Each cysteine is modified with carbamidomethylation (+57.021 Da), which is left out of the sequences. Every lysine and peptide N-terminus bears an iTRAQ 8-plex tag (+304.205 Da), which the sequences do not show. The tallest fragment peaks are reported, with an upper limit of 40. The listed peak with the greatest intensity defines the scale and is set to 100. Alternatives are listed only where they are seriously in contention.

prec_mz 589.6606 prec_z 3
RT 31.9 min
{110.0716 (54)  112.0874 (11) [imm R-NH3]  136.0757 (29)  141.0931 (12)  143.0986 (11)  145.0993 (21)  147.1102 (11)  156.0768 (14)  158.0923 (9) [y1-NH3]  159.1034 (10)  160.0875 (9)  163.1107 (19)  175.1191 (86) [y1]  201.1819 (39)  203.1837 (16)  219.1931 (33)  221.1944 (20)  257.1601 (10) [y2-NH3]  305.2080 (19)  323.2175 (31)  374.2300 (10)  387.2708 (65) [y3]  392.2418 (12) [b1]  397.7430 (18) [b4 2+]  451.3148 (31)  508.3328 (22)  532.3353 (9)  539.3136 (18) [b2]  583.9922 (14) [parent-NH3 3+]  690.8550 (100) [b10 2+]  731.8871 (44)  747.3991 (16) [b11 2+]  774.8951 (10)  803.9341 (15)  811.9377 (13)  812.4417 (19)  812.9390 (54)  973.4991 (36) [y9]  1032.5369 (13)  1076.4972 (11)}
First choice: SFVRPSGTEDIVR
Reliability: confident
Alternative assignments: none found
Elemental formula: C70[13C]7H127N22[15N]O24
Share of listed intensity explained: 40%
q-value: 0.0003
Neutral mass: 1765.960 Da
Residues the ladder does not order: V3-R4, P5-D10

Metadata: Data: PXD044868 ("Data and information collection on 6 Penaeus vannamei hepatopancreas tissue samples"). The sample analysed here came from Penaeus vannamei. The sample: material: hepatopancreas; treatment: white spot syndrome virus infection; time: 12 h post infection. Peptides were generated by digestion with trypsin. Data acquired on Q Exactive HF.